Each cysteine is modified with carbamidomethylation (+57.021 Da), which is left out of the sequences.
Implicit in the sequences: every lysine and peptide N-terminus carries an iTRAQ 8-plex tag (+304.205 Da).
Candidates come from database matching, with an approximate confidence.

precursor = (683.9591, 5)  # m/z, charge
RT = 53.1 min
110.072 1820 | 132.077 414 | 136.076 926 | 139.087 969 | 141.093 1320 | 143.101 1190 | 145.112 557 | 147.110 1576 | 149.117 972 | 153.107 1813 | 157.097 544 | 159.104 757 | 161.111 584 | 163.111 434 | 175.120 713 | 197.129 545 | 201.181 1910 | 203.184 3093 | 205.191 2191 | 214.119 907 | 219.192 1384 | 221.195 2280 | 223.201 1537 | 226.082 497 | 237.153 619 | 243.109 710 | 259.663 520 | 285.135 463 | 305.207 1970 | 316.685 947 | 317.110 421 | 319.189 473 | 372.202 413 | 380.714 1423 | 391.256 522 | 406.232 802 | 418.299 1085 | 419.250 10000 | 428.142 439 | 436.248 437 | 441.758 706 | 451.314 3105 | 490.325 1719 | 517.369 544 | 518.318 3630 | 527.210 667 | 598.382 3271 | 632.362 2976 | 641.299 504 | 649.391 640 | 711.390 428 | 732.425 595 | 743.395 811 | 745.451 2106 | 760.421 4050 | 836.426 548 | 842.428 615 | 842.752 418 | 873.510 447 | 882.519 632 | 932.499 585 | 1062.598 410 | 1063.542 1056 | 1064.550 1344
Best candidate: NVNQIQSDN(deam)VYKDEYNHFFK (40%); else NVNQIQSDNVYKDEYNHFFK as its M+1 isotope (30%); else NVNQIQ(deam)SDNVYKDEYNHFFK (5%); else NVNQIQSDNVYKDEYN(deam)HFFK (5%)
Annotated peaks (top candidate):
ion	m/z
y1 +K	451.314
y2 +F	598.382
y3 +F	745.451
y4 +H	882.519
y4 2+	441.758
b1 +N	419.250
b2 +V	518.318
b3 +N	632.362
b4 +Q	760.421
b5 +I	873.510
b13 2+	1064.550
b4-NH3	743.395
a1	391.256
a2	490.325
a4	732.425
internal VN	214.119
internal NQ	243.109
internal HF	285.135
internal YKD	711.390
immonium H	110.072
immonium Y	136.076

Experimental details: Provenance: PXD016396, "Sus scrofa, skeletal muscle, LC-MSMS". The sample was taken from Sus scrofa domesticus. Conditions of this sample: run type: fraction series; strain: Duroc x Landrace x Large White crossbred; material: longissimus dorsi skeletal muscle; multiplexed diets: control (1.31% lysine), lysine deficiency (0.83% lysine), lysine rescue, pooled reference; fraction: 14. Protease used: trypsin. The measurements used Orbitrap Fusion as the mass spectrometer and HCD for fragmentation.